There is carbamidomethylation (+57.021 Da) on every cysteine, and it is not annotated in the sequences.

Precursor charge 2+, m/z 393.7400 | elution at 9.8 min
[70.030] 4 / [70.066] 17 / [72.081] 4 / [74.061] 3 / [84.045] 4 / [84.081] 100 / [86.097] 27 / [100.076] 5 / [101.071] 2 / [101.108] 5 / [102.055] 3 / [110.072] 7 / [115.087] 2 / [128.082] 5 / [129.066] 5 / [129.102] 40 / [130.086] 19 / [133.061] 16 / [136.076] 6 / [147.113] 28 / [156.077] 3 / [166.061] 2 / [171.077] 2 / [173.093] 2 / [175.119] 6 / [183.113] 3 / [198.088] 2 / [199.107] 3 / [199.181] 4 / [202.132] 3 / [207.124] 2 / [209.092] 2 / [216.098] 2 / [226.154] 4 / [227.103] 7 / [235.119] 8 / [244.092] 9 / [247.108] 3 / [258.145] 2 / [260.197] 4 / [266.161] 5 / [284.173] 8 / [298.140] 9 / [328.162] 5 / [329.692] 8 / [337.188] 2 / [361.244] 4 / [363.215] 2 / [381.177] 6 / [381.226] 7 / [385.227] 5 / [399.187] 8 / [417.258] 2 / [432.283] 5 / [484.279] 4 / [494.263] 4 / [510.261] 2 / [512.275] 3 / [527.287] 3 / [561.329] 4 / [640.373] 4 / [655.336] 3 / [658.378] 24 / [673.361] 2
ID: KPEATLK (99%)
Theoretical neutral mass: 785.4647 Da | Backbone bonds with an ion: 6 of 6 | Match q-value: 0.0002 | Protein match: ATP synthase subunit epsilon, mitochondrial (hpo-18, O16298) | Residues: 37-43 | Taxon: Caenorhabditis elegans
What each peak is: 70.066 = imm. P; 74.061 = imm. T; 84.045 = imm. E-H2O; 84.081 = imm. K-NH3; 86.097 = imm. L/I; 101.108 = a1; 102.055 = imm. E; 129.102 = y1-H2O; 130.086 = y1-NH3; 147.113 = y1; 226.154 = b2; 260.197 = y2; 298.140 = internal-PEA; 329.692 = y6^2; 337.188 = b3-H2O; 361.244 = y3; 385.227 = precursor-NH3^2; 399.187 = internal-PEAT; 432.283 = y4; 510.261 = b5-NH3; 512.275 = internal-PEATL; 527.287 = b5; 561.329 = y5; 640.373 = b6; 658.378 = y6

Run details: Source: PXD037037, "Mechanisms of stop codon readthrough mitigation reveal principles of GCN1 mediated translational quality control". The study covers Caenorhabditis elegans and Homo sapiens. Protease used: trypsin. Peptides were fragmented with HCD and the spectra were recorded on Q Exactive HF.